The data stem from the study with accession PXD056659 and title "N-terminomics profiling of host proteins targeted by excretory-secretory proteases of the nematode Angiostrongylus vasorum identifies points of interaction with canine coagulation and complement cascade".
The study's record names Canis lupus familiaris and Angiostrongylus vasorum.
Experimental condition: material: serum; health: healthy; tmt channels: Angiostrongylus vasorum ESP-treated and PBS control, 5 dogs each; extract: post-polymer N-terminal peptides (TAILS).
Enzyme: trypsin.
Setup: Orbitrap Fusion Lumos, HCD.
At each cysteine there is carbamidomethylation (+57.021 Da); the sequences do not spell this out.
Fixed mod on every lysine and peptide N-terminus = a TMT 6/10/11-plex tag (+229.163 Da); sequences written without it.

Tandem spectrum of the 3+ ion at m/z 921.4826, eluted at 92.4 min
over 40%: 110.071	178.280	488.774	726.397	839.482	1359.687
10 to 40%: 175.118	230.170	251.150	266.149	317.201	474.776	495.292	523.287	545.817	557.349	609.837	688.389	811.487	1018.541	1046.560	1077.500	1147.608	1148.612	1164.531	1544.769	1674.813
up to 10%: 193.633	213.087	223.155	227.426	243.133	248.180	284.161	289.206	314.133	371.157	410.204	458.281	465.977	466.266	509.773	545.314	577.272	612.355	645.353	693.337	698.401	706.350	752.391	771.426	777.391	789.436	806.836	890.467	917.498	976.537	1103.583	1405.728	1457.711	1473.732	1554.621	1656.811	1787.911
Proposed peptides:
1. SPPTNLHLEANPDTGVLTVSWER [secure, 99%]
Modifications: only the fixed ones | Elemental formula: C119[13C]4H193N32[15N]O39 | Share of listed intensity explained: 65% | Backbone bonds with an ion: 15 of 22 | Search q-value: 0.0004 | Precursor neutral mass: 2761.426 Da | Order not fixed by the main ion series: P2-T4, P12-D13, G15-V16, T18-V19, S20-E22
Explained peaks: 839.482 -> b6; 726.397 -> b5; 110.071 -> imm(H); 1359.687 -> y12; 488.774 -> b7^2; 230.170 -> cleaved tag; 1148.612 -> y10 iso1; 1147.608 -> y10; 175.118 -> y1; 317.201 -> b1; 811.487 -> a6; 609.837 -> b9^2; 251.150 -> LH internal; 523.287 -> PPTNL internal; 1046.560 -> y9; 1544.769 -> y14; 612.355 -> b4; 777.391 -> y6; 577.272 -> y4; 1473.732 -> y13; 976.537 -> b7; 645.353 -> b10^2; 545.314 -> b8^2; 410.204 -> PPTN internal; 698.401 -> a5; 213.087 -> PD internal; 223.155 -> LH-CO internal; 890.467 -> y7; 243.133 -> LE internal; 314.133 -> PDT internal; 371.157 -> PDTG internal; 289.206 -> a1